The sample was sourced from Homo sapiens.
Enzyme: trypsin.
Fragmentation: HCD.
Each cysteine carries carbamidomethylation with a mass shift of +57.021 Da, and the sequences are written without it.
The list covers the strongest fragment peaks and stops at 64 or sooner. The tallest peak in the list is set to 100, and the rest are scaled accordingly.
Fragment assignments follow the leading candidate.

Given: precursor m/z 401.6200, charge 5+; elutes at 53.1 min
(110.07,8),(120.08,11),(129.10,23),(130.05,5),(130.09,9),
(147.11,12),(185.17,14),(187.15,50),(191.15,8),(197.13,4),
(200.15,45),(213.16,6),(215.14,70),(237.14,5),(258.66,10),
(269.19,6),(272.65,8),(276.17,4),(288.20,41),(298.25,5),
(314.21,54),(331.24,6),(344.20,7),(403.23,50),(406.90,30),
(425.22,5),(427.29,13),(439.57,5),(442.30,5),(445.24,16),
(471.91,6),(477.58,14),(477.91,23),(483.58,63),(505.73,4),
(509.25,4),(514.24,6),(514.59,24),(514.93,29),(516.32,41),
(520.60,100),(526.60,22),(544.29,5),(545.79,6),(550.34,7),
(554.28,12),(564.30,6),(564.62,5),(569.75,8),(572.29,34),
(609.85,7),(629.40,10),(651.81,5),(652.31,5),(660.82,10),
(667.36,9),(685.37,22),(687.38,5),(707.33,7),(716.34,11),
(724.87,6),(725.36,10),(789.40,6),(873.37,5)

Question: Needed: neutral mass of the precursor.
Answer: The m/z less the proton mass (1.00728), all multiplied by 5, is 2003.064 Da.

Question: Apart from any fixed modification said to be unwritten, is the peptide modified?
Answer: None.

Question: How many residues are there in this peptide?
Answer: Number of residues: 16.

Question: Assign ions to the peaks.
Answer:
147.11 y1 +K
550.34 y4 +QFK
344.20 y5^2+ +H
609.85 y9^2+
406.90 y9^3+
667.36 y10^2+ +D
445.24 y10^3+
724.87 y11^2+ +D
483.58 y11^3+
789.40 y12^2+ +E
526.60 y12^3+
564.30 y13^3+ +I
215.14 b2 +TL
314.21 b3 +V
427.29 b4 +I
129.10 y1-H2O
130.09 y1-NH3
197.13 b2-H2O
187.15 a2
110.07 imm. H
120.08 imm. F

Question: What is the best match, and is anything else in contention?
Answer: TLVIEDDVRFEHQFKK
Confidence: 99%

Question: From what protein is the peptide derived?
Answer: Procollagen galactosyltransferase 2 (COLGALT2, Q8IYK4), residues 432 to 447.